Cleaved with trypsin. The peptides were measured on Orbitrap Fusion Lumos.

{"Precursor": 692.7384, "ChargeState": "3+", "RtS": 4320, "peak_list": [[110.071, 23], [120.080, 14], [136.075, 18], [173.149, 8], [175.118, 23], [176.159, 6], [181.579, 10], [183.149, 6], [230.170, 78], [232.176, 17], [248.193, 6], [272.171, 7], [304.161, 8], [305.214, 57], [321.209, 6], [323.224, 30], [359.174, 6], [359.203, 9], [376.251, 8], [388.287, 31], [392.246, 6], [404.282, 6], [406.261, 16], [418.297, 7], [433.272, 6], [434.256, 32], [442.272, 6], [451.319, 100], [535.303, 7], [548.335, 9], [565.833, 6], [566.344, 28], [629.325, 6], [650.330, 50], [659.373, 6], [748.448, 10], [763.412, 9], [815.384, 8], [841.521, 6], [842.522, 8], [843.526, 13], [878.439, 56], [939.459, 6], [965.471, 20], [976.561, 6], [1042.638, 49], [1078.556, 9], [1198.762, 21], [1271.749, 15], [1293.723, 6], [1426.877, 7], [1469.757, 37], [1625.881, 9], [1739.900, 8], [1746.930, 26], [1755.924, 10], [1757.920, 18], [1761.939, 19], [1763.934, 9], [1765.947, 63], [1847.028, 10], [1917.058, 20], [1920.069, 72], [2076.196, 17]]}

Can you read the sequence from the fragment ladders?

The precursor ion at m/z 692.7384 carries charge 3+, so its neutral mass is 2075.193 Da.

y ladder, starting at 19.018 for water plus a proton, read from the C-terminus:
y1 451.319: +432.301 = K(+304.21)
y2 566.344: +115.025 = D
y? 1198.762: +632.418 = a gap that this step does not resolve
y? 1426.877: +228.115 = a gap that could be D + L/I, or E + V
Taking the last y ion from MH+ leaves 649.32 = a gap that this step does not resolve

b series, reading in from the N-terminus, initial value a proton (1.007):
b1 434.256: +433.249 = E with the terminal +304.21
b2 535.303: +101.047 = T
b3 650.330: +115.027 = D
b4 763.412: +113.082 = L/I
b5 878.439: +115.027 = D
b6 965.471: +87.032 = S
b7 1078.556: +113.085 = L/I
b9 1625.881: +547.325 = a gap that could be D + K(+304.21)
(MH+ - H2O) less the final b ion: 432.31 = K(+304.21)

Between the cleavages of b 1078.556 and y 566.344, by the precursor mass: 432.31 = K(+304.21)

The matching peptide is [TMTpro]-ETDLDSLK[TMTpro]DK[TMTpro]; 2075.193 Da is its calculated mass. Telling L from I takes more than these masses.

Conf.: 99%
Assignments: [(305.214, "tag ion"), (406.261, "a1"), (434.256, "b1"), (451.319, "y1"), (535.303, "b2"), (548.335, "y2-H2O"), (566.344, "y2"), (650.330, "b3"), (748.448, "DSLK[TMTpro] internal"), (763.412, "b4"), (878.439, "b5"), (965.471, "b6"), (1078.556, "b7"), (1198.762, "y5"), (1426.877, "y7"), (1625.881, "b9"), (2076.196, "parent")]